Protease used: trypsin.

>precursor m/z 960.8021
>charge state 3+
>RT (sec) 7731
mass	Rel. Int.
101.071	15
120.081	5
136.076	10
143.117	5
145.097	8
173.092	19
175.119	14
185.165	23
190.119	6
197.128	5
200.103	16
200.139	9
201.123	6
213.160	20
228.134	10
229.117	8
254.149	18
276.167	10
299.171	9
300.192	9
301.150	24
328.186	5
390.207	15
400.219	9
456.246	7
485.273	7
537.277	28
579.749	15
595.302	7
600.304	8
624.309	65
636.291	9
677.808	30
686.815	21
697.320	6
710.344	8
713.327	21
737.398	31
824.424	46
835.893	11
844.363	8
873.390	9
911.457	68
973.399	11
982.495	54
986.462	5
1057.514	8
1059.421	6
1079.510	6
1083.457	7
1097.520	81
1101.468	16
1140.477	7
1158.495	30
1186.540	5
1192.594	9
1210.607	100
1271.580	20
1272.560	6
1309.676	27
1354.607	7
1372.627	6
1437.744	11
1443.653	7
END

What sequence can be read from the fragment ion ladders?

With m/z 960.8021 and charge 3+, the precursor has a neutral mass of 2879.384 Da.

y-ion series, C-terminus onward, starting at 19.018 (water plus a proton):
y1 175.119: +156.101 = R
y2 276.167: +101.048 = T
y3 390.207: +114.040 = N
y4 537.277: +147.070 = F
y5 624.309: +87.032 = S
y6 737.398: +113.089 = L/I
y7 824.424: +87.026 = S
y8 911.457: +87.033 = S
y9 982.495: +71.038 = A
y10 1097.520: +115.025 = D
y11 1210.607: +113.087 = L/I
y12 1309.676: +99.069 = V
y13 1437.744: +128.068 = Q
From the final y ion to the full peptide (MH+): 1442.65 = an open gap

Beginning at a proton (1.007), read the b ions from the N-terminus:
b2 213.160: +212.153 = a gap, perhaps L/I + V
b3 300.192: +87.032 = S
b5 485.273: +185.081 = a gap, perhaps A + N, or G + Q
b6 600.304: +115.031 = D
b8 844.363: +244.059 = a gap, perhaps D + E
b9 973.399: +129.036 = E
b10 1101.468: +128.069 = Q
b11 1158.495: +57.027 = G
b12 1271.580: +113.085 = L/I
b13 1372.627: +101.047 = T
b14 1443.653: +71.026 = A

That gives [212.153]S[185.081]D[244.059]EQGLTAQVLDASSLSFNTR; these steps do not settle the rest. I and L are not distinguished.

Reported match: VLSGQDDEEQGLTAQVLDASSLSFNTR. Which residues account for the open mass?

212.153 Da is VL, whose residues add up to 212.152.
185.081 Da is GQ, whose residues add up to 185.080.
244.059 Da is DE, whose residues add up to 244.070.
Peptide mass: 2879.378 Da (calculated).

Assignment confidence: 99%
Peak assignments:
101.071,imm. Q
120.081,imm. F
145.097,internal TA-CO
173.092,internal TA
175.119,y1
185.165,a2
200.103,internal AQ
200.139,internal QV-CO
201.123,internal LS
213.160,b2
228.134,internal QV
229.117,internal LD
276.167,y2
299.171,internal QGL
300.192,b3
301.150,internal TAQ
328.186,internal VLD
390.207,y3
400.219,internal QGLT
456.246,internal QVLD
485.273,b5
537.277,y4
600.304,b6
624.309,y5
697.320,b7-H2O
737.398,y6
824.424,y7
844.363,b8
911.457,y8
973.399,b9
982.495,y9
1079.510,y10-H2O
1083.457,b10-H2O
1097.520,y10
1101.468,b10
1140.477,b11-H2O
1158.495,b11
1192.594,y11-H2O
1210.607,y11
1271.580,b12
1309.676,y12
1354.607,b13-H2O
1372.627,b13
1437.744,y13
1443.653,b14